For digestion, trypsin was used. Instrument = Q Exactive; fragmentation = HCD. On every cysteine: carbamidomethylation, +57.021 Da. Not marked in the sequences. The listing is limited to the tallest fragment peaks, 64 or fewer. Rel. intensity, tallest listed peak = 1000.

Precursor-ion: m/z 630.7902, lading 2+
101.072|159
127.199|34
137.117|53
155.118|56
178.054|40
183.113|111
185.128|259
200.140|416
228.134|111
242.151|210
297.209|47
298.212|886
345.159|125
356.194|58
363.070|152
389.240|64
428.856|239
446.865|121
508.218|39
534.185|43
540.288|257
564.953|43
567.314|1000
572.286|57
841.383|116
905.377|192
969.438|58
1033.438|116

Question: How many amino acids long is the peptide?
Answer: The peptide is 10 residues long.

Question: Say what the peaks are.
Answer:
ion	m/z
y1	185.128
y2	345.159
y4	572.286
y7	905.377
y8	1033.438
b2	228.134
b3	356.194
y7-CH4SO	841.383
y8-H2O^2	508.218
a2	200.140
imm. Q	101.072

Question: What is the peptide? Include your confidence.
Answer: NLQDAM(+15.99)QVCR(+10.01)
ID confidence: high, 99%
Competing matches: none in contention

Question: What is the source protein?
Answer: T-complex protein 1 subunit gamma (CCT3, P49368, Homo sapiens), residues 390 to 399.

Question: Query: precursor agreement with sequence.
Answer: With a calculated m/z of 630.7886, the error comes to +2.6 ppm.